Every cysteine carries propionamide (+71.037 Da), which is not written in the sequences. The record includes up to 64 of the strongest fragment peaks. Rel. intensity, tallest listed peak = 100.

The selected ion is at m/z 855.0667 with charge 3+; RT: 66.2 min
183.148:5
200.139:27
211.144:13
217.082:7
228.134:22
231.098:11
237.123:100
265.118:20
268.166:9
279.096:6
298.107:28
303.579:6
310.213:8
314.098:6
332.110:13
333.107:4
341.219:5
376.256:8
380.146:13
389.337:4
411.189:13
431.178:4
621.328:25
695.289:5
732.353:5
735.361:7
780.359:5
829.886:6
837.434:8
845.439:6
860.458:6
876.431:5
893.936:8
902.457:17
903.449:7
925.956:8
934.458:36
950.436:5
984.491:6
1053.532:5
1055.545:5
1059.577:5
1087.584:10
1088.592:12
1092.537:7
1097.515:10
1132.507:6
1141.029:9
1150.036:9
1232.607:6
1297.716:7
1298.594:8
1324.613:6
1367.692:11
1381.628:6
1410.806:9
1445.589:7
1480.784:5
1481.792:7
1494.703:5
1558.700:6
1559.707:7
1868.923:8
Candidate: TYDTDVPLVLM[Oxidation]NSFNTDEDTKK via the M+1 peak 0.35 / TYDTDVPLVLM[Oxidation]N[Deamidated]SFNTDEDTKK 0.35
Observed mass: 2562.178 Da (M+1 peak)
Peak annotations, assuming the first: 237.12 a2 | 265.12 b2 | 310.21 VPL internal | 314.10 DTD-H2O internal | 332.11 DTD internal | 376.26 y3 | 380.15 b3 | 431.18 DTDV internal | 695.29 b6 | 735.36 y6 | 902.46 y16-CH4SO^2 | 925.96 y16-NH3^2 | 934.46 y16^2 | 950.44 y8 | 1097.52 y9 | 1141.03 y20-NH3^2 | 1298.59 y11 | 1381.63 y12-CH4SO | 1494.70 y13-CH4SO | 1558.70 y13 | 1559.71 y13 M+1

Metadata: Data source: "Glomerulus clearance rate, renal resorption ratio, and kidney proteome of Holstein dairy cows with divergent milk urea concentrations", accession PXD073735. Taxon: Bos taurus. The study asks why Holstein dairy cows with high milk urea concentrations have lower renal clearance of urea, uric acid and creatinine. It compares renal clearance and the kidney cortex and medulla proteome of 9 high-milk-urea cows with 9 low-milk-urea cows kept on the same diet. Sample conditions: strain: German Holstein; material: kidney cortex and medulla; medium: total mixed ration, 15% crude protein. Protease: trypsin. Note that the instrument was Q Exactive HF.